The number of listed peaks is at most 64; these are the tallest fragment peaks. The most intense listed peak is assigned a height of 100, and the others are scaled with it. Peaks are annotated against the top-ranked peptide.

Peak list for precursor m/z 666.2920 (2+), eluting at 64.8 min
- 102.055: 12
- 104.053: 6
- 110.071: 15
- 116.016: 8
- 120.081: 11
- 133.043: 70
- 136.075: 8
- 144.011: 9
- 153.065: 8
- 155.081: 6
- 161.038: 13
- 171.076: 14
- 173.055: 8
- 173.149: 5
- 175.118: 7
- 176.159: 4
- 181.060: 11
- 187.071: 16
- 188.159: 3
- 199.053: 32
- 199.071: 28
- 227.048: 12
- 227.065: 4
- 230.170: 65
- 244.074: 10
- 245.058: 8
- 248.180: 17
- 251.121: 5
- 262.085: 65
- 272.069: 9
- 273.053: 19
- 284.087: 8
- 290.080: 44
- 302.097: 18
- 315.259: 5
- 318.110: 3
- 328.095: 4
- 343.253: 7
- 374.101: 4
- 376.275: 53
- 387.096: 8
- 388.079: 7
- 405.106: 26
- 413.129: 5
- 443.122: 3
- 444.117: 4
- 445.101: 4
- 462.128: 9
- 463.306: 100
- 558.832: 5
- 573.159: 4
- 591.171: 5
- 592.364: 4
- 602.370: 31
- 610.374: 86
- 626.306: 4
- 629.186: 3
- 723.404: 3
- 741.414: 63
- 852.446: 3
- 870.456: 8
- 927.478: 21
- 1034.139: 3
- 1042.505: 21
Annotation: 376.28 [y1] | 463.31 [y2] | 610.37 [y3] | 741.41 [y4] | 870.46 [y5] | 927.48 [y6] | 1042.51 [y7] | 290.08 [b2] | 405.11 [b3] | 462.13 [b4] | 591.17 [b5] | 592.36 [y3-H2O] | 723.40 [y4-H2O] | 852.45 [y5-H2O] | 272.07 [b2-H2O] | 387.10 [b3-H2O] | 444.12 [b4-H2O] | 573.16 [b5-H2O] | 133.04 [a1] | 262.09 [a2] | 173.06 [internal-DG] | 187.07 [internal-GE] | 284.09 [internal-EDG-H2O] | 302.10 [internal-EDG] | 318.11 [internal-GEM] | 102.06 [imm. E] | 104.05 [imm. M] | 120.08 [imm. F] | 230.17 [cleaved tag]
Suggested sequence: C(cam)EDGEMFSK(tmt) (99%)
Modifications: carbamidomethylation on C1 and a TMT 6/10/11-plex tag on K9; Precursor mass error: -3.1 ppm; Backbone bonds with an ion: 7 of 8; From protein: CCN family member 1 (Ccn1, P18406); Protein positions: 335-343; Species: Mus musculus

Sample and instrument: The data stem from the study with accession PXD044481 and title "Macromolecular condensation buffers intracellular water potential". The sample was obtained from Mus musculus. Conditions of this sample: material: primary lung fibroblasts; tmt channels: control, hypoosmotic, hyperosmotic, low temperature, high temperature (duplicates) mixed in one run. The enzyme used for digestion was trypsin. MS/MS on Q Exactive, fragmentation by HCD.